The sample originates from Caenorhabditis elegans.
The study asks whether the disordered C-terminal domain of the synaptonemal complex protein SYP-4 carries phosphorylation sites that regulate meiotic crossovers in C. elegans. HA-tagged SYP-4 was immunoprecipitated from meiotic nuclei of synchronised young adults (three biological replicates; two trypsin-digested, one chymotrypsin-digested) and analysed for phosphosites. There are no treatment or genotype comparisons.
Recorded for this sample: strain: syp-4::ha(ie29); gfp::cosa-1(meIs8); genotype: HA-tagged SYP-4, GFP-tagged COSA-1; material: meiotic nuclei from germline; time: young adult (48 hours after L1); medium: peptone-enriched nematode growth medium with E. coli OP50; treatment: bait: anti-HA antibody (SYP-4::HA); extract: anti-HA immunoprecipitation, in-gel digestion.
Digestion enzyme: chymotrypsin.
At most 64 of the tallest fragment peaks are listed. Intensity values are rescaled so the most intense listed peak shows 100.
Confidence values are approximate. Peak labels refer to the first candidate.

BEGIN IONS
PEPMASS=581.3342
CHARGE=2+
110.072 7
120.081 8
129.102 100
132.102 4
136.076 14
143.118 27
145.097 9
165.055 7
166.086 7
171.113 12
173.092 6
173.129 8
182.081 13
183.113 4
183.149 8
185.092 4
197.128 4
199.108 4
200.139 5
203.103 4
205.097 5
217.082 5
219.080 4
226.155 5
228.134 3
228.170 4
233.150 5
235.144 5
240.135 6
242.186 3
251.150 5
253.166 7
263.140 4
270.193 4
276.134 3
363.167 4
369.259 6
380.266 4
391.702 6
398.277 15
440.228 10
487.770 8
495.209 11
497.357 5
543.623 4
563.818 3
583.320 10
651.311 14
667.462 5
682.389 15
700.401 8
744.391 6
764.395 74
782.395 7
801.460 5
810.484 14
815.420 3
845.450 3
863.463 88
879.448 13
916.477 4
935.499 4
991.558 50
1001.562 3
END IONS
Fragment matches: y1 +Y 182.08; y4 +PTD 495.21; y5 +R 651.31; y6 +L 764.40; y7 +V 863.46; y8 +K 991.56; b2 +GI 171.11; b4 +KV 398.28; b6 +LR 667.46; y7-H2O 845.45; y8-NH3++ 487.77; b4-H2O 380.27; a2 143.12; internal PT 199.11; internal TD 217.08; internal KV 228.17; internal IK 242.19; internal LR 270.19; internal VLR 369.26; internal KVLR 497.36; Y immonium 136.08
Matches:
#1 GIKVLRPTDY - 0.99
Mods: none | Calculated monoisotopic mass: 1160.6554 Da | Matched intensity: 51% | Bonds covered: 6 of 9 | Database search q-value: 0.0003 | Taxon: Caenorhabditis elegans